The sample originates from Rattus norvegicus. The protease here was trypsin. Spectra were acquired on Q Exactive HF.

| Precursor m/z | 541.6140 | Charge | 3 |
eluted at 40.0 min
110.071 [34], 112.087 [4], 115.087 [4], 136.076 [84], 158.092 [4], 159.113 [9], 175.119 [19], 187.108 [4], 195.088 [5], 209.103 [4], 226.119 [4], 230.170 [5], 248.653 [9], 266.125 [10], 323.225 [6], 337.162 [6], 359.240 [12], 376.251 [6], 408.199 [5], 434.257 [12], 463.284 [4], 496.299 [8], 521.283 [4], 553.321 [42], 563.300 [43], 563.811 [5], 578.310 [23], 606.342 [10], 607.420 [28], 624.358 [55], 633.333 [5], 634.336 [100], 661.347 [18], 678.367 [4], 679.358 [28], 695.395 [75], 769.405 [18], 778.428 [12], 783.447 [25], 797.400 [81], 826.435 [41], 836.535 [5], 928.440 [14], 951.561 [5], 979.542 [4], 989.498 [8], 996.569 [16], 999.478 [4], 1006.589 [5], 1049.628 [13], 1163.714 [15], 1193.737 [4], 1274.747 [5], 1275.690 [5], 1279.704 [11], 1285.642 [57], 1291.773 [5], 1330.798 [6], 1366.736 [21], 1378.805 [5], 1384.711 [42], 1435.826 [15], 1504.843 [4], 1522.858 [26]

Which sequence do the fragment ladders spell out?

Precursor (3+) at m/z 541.6140: neutral mass 1621.820 Da.

y ions read from the C-terminal end; the starting point is water plus a proton (19.018):
y1 175.119: +156.101 = R
y3 359.240: +184.121 = a gap (could be A + L/I, in either order)
y4 496.299: +137.059 = H
y5 553.321: +57.022 = G
y6 624.358: +71.037 = A
y7 695.395: +71.037 = A
y8 826.435: +131.040 = M
y9 989.498: +163.063 = Y
Remainder from the last y ion to MH+: 633.33 = a stretch that the mass alone does not identify

Reading the b ions from the N-terminus, with a proton (1.007) as the start:
b1 434.257: +433.250 = E with the terminal +304.21
b2 563.300: +129.043 = E
b3 634.336: +71.036 = A
b4 797.400: +163.064 = Y
b5 928.440: +131.040 = M
b6 999.478: +71.038 = A

Together the steps give (tmtpro)-EEAYMAAGH(184.121 Da)R, with each open stretch written as its mass.

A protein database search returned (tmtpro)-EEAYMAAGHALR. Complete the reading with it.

The gap of 184.121 is AL, calculated 184.121.
The whole peptide comes to 1621.821 Da, against 1621.820 measured.

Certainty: 0.99
What each peak is:
- 634.336: b3
- 136.076: Imm-Y
- 797.400: b4
- 695.395: y7
- 624.358: y6
- 563.300: b2
- 553.321: y5
- 826.435: y8
- 110.071: Imm-H
- 175.119: y1
- 769.405: a4
- 928.440: b5
- 434.257: b1
- 359.240: y3
- 606.342: a3
- 266.125: internal AGH
- 248.653: y4^2
- 496.299: y4
- 989.498: y9
- 337.162: internal AAGH
- 195.088: internal GH
- 999.478: b6
- 209.103: internal HA
- 158.092: y1-17
- 678.367: y7-17
- 112.087: Imm-R-17